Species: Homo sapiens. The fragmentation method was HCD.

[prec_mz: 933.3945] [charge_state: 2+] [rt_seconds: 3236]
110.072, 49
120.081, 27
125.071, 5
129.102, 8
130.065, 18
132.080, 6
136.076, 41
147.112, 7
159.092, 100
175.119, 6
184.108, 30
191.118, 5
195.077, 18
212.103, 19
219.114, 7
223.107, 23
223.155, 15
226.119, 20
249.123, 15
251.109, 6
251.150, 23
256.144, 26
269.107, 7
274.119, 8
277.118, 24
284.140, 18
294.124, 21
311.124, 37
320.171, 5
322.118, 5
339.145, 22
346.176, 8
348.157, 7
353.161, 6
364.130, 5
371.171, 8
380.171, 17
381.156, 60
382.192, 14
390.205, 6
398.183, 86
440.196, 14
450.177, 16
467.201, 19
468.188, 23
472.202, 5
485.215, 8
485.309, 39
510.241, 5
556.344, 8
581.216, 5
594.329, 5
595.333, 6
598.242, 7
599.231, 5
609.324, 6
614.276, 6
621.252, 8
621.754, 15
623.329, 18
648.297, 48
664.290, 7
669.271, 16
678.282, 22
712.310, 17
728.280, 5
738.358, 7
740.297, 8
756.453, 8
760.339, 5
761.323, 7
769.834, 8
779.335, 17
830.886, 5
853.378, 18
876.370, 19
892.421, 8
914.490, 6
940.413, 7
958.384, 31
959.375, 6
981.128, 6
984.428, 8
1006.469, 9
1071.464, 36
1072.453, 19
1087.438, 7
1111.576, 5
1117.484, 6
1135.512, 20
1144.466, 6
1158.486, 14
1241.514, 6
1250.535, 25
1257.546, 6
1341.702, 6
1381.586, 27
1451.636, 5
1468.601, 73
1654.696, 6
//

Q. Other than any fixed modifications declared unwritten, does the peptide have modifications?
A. The answer is no.

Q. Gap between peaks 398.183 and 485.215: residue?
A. Observed 87.032, residue mass 87.032, matched to serine (S).

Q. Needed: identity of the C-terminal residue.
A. That is glutamate (E).

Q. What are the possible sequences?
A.
#1 NPWSMDENLMHISYE (prob. 99%)

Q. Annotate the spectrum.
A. imm(H) 110.072, imm(Y) 136.076, imm(W) 159.092, a2 184.108, b2-NH3 195.077, b2 212.103, internal HI-CO 223.155, internal HI 251.150, internal PW-CO 256.144, internal MH 269.107, internal WS 274.119, internal PW 284.140, y2 311.124, internal PWS-H2O 353.161, internal PWS 371.171, b3-H2O 380.171, b3-NH3 381.156, internal LMH 382.192, b3 398.183, b4-H2O 467.201, b4-NH3 468.188, internal DENL 472.202, b4 485.215, b5-H2O 598.242, b5-NH3 599.231, y5 648.297, b11-H2O^2+ 669.271, b11^2+ 678.282, y6-H2O 761.323, b13-NH3^2+ 769.834, y6 779.335, y14^2+ 876.370, y7 892.421, y8 1006.469, b9 1087.438, y9-H2O 1117.484, y9 1135.512, y10 1250.535, y11 1381.586, y12 1468.601, y13 1654.696

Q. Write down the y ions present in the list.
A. y2, y5, y6, y7, y8, y9, y10, y11, y12, y13 and y14.